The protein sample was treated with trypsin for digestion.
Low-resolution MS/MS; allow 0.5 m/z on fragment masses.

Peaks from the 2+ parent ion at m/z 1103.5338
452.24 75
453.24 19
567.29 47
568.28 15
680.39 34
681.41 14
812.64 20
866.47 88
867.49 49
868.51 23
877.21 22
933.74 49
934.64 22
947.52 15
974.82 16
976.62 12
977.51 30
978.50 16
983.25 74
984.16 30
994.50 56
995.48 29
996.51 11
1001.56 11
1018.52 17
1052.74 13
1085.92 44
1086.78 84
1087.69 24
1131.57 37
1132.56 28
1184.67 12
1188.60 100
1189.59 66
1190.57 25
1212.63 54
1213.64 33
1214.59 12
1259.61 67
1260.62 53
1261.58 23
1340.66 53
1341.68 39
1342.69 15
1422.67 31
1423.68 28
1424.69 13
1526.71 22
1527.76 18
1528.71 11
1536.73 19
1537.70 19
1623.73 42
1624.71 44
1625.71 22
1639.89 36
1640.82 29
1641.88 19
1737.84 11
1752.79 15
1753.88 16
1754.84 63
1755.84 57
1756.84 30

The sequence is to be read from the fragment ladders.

A neutral mass of 2205.053 Da follows from the precursor at m/z 1103.5338 with charge 2+.

y ions, from the C-terminus, starting at water plus a proton (19.018):
y 452.24: +433.22 = a gap, left open
y 567.29: +115.05 = D
y 680.39: +113.10 = L/I
y 866.47: +186.08 = W
y 994.50: +128.03 = K/Q
y 1131.57: +137.07 = H
y 1188.60: +57.03 = G
y 1259.61: +71.01 = A
y 1422.67: +163.06 = Y
y 1536.73: +114.06 = N
y 1623.73: +87.00 = S
y 1752.79: +129.06 = E
Last y ion to MH+: 453.27 = a gap, left open

b series, reading in from the N-terminus, initial value a proton (1.007):
b 947.52: +946.51 = a gap, left open
b 1018.52: +71.00 = A
b 1212.63: +194.11 = a gap that fits G + H, or P + P (order open)
b 1340.66: +128.03 = K/Q
b 1526.71: +186.05 = W
b 1639.89: +113.18 = L/I
b 1754.84: +114.95 = D
Remaining mass between the last b ion and MH+ - H2O: 433.21 = a gap, left open

The steps fix <453.27>ESNYAGH(K/Q)WLD<433.22>, where a mass stands for residues that they leave open. Any L could be I.

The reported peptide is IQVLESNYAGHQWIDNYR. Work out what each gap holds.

453.27 = IQVL (calculated 453.295)
433.22 = NYR (calculated 433.207)
Total: 2205.060 Da calculated, 2205.053 Da from the precursor.

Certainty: 99%
Explained peaks:
452.24 → y3
567.29 → y4
680.39 → y5
866.47 → y6
994.50 → y7
1131.57 → y8
1188.60 → y9
1259.61 → y10
1422.67 → y11
1536.73 → y12
1623.73 → y13
812.64 → y13(2+)
1752.79 → y14
877.21 → y14(2+)
933.74 → y15(2+)
983.25 → y16(2+)
947.52 → b8
1018.52 → b9
1212.63 → b11
1340.66 → b12
1526.71 → b13
1639.89 → b14
1754.84 → b15
977.51 → y7-NH3
1001.56 → b9-NH3
1737.84 → b15-NH3
1184.67 → a11
453.24 → y3 iso1
568.28 → y4 iso1
681.41 → y5 iso1
867.49 → y6 iso1
978.50 → y7-NH3 iso1
995.48 → y7 iso1
1132.56 → y8 iso1
1189.59 → y9 iso1
1213.64 → b11 iso1
1260.62 → y10 iso1
1341.68 → b12 iso1
1423.68 → y11 iso1
1527.76 → b13 iso1
1537.70 → y12 iso1
1624.71 → y13 iso1
1640.82 → b14 iso1
1753.88 → y14 iso1
1755.84 → b15 iso1